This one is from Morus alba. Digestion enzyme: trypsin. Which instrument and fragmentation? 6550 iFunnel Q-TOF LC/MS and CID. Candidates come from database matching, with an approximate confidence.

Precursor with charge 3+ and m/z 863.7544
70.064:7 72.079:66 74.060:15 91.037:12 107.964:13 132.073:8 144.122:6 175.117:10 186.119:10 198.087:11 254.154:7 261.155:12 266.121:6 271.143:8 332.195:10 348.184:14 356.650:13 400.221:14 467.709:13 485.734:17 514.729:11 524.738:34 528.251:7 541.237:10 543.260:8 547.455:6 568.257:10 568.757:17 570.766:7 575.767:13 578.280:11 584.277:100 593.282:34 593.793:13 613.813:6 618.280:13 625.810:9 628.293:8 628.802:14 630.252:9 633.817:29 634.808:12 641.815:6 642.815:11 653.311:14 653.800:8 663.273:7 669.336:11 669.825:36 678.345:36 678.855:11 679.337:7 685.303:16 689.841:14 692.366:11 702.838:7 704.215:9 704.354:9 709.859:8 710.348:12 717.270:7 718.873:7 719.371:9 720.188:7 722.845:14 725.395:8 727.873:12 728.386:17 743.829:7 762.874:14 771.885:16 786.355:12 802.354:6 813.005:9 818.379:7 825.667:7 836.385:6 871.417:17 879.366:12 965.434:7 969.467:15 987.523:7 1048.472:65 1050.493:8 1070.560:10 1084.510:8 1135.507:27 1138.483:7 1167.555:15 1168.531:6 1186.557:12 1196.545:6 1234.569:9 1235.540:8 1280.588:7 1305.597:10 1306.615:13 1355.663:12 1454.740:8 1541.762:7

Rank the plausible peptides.
#1 NTLAGHGGYVNTVAVSPDGSLC[Carbamidomethyl]ASGGK, probability 0.99

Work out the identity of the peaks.
y(1)++	74.060
y(3)	261.155
y(4)	348.184
y(9)	836.385
y(11)	1048.472
y(11)++	524.738
y(12)	1135.507
y(12)++	568.257
y(13)	1234.569
y(14)	1305.597
y(14)++	653.311
y(15)++	702.838
b(4)	400.221
b(9)	871.417
b(10)++	485.734
b(11)	1084.510
b(12)++	593.282
b(13)++	642.815
b(14)	1355.663
b(14)++	678.345
b(15)	1454.740
b(15)++	727.873
b(16)	1541.762
y(9)-H2O	818.379
y(10)-NH3++	467.709
b(2)-H2O	198.087
b(12)-H2O	1167.555
b(12)-NH3	1168.531
b(12)-H2O++	584.277
b(13)-H2O++	633.817
b(14)-H2O++	669.336
b(14)-NH3++	669.825
b(15)-H2O++	718.873
b(15)-NH3++	719.371
b(16)-NH3++	762.874
int. AGH	266.121
int. PDGSLC[Carbamidomethyl]	630.252
imm. P	70.064
imm. V	72.079

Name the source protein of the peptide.
RACK1-like protein (A0A192GQJ1, Morus notabilis), residues 190 to 216.